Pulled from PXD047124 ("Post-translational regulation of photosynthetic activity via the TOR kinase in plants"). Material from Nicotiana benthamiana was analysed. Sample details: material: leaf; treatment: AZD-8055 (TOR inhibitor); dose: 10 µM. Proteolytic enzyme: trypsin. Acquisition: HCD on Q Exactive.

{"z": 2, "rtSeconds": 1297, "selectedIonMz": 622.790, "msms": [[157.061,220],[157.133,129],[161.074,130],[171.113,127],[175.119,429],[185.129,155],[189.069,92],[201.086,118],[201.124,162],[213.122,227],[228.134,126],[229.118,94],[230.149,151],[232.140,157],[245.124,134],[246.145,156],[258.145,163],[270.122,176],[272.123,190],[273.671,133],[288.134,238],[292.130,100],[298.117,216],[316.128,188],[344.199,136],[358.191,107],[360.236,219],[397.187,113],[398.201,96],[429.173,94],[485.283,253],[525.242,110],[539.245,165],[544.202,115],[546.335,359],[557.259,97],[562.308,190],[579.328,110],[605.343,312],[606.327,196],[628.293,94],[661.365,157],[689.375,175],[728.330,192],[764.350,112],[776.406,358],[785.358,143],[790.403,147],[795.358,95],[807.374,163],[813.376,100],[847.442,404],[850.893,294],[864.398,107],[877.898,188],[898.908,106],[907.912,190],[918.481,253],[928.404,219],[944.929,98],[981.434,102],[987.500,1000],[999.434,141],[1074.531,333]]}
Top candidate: EAALGDANADAIN
Assignment confidence: 90%
Other contenders: nothing close
Theoretical neutral mass: 1243.5681 Da
Matched intensity: 14%
Bond coverage: 7 of 12
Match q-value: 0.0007
Observed mass: 1243.565 Da
Ion assignments:
| m/z | ion |
|---|---|
| 246.145 | y(2) |
| 201.086 | b(2) |
| 272.123 | b(3) |
| 557.259 | b(6) |
| 628.293 | b(7) |
| 813.376 | b(9) |
| 928.404 | b(10) |
| 999.434 | b(11) |
| 228.134 | y(2)-H2O |
| 229.118 | y(2)-NH3 |
| 539.245 | b(6)-H2O |
| 795.358 | b(9)-H2O |
| 981.434 | b(11)-H2O |